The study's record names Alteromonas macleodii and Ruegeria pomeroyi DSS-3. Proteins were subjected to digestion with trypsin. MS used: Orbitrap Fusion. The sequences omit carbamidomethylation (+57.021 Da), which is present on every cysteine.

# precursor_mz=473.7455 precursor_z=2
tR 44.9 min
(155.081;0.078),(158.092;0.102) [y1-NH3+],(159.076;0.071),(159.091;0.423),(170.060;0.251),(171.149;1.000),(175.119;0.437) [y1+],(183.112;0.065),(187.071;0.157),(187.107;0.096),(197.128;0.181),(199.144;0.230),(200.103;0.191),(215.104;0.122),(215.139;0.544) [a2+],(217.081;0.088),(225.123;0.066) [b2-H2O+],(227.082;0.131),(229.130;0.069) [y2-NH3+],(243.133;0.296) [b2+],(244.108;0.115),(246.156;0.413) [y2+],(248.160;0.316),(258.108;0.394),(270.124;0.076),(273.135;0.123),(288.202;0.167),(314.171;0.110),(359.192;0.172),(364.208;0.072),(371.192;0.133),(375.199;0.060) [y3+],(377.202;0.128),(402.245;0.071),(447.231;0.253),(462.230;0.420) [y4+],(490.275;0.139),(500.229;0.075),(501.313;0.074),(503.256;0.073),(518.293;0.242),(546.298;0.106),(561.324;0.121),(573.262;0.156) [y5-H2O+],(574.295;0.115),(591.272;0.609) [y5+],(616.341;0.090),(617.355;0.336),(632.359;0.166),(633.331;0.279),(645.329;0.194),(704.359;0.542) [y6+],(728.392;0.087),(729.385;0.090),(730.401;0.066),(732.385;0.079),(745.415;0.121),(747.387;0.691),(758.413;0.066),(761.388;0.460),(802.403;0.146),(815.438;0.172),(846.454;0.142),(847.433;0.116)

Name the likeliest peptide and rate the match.
1) ELIESEAR (prob. 0.99)
Probably mixed in: VVDAALETK, 2+, precursor 473.27. Ions: 199.144 b2+; 248.160 y2+; 314.171 b3+; 377.202 y3+; 561.324 y5+; 632.359 y6+; 747.387 y7+; 846.454 y8+